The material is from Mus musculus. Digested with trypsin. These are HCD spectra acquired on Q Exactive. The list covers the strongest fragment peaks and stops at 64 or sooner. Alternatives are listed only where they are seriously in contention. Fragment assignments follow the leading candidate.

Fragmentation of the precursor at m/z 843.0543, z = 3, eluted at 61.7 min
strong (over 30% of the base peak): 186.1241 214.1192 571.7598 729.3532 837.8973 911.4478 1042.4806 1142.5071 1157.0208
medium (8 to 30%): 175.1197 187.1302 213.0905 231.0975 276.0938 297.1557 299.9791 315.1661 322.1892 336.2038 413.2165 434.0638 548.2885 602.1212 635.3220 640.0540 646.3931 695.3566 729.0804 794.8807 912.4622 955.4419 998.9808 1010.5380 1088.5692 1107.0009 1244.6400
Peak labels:
- 175.1197: y1
- 322.1892: y2
- 548.2885: y4
- 635.3220: y5
- 1010.5380: y8
- 1244.6400: y10
- 794.8807: y14++
- 955.4419: y17++
- 998.9808: y18++
- 1042.4806: y19++
- 1107.0009: y20++
- 214.1192: b2
- 315.1661: b3
- 729.3532: y12-NH3++
- 297.1557: b3-H2O
- 186.1241: a2
- 213.0905: internal N[Deamidated]P
- 231.0975: internal TE
First choice: NVTESSSFSGGDN[Deamidated]PHVLYSPEFR
Confidence in the match: 0.75
Not ruled out: other, 0.25
Measured neutral mass: 2526.141 Da